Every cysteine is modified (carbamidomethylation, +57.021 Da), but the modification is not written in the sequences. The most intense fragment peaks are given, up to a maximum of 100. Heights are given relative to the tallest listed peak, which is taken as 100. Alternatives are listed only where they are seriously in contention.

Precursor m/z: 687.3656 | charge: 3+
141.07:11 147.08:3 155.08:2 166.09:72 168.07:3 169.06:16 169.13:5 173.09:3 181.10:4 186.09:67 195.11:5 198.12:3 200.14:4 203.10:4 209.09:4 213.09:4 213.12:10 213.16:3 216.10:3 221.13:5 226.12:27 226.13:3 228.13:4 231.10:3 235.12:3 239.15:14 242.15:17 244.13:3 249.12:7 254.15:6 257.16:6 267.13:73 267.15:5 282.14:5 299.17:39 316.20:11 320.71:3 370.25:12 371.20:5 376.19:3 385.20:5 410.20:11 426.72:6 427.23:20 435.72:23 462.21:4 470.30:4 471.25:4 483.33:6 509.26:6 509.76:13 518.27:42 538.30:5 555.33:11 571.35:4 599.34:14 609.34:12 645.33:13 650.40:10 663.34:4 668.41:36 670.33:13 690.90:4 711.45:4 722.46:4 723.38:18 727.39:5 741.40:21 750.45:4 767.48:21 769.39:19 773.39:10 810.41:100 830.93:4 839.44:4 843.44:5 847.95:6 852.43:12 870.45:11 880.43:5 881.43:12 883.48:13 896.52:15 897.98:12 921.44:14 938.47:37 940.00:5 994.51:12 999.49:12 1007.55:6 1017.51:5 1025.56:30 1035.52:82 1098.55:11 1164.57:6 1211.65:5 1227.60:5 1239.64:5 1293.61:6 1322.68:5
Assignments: y1 166.09, y2 267.13, y5 609.34, y6 723.38, y7 810.41, y8 938.47, y9 1035.52, y9^2+ 518.27, y10 1164.57, y11 1293.61, b2 186.09, b3 299.17, b4 427.23, b5 555.33, b6 668.41, b7 767.48, b8 896.52, b9 1025.56, b15^2+ 847.95, y2-H2O 249.12, y8-NH3 921.44, y9-H2O 1017.51, y9-H2O^2+ 509.26, y9-NH3^2+ 509.76, b2-NH3 169.06, b3-NH3 282.14, b4-NH3 410.20, b5-NH3 538.30, b6-H2O 650.40, b7-NH3 750.45, b9-H2O 1007.55, int. PQ-CO 198.12, int. NL-CO 200.14, int. IV 213.16, int. QS 216.10, int. PQ 226.12, int. NL 228.13, int. LQ 242.15, int. QK 257.16, int. LQK 370.25, int. KIVE 470.30, int. IVEE 471.25, int. LQKI 483.33, int. PQSNRS 670.33
Plausible peptides:
  ANLQKIVEEPQSNRSVTF | very strong
Modifications: none | Calculated mass: 2059.0698 Da | Precursor error: +2.5 ppm | Intensity explained: 69% | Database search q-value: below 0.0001 | Neutral mass: 2059.075 Da | Order not fixed by the main ion series: A1-N2, R14-S15

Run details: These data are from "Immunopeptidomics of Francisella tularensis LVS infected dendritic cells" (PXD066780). The samples were not digested with a protease. The mass spectrometer used for acquisition was Q Exactive.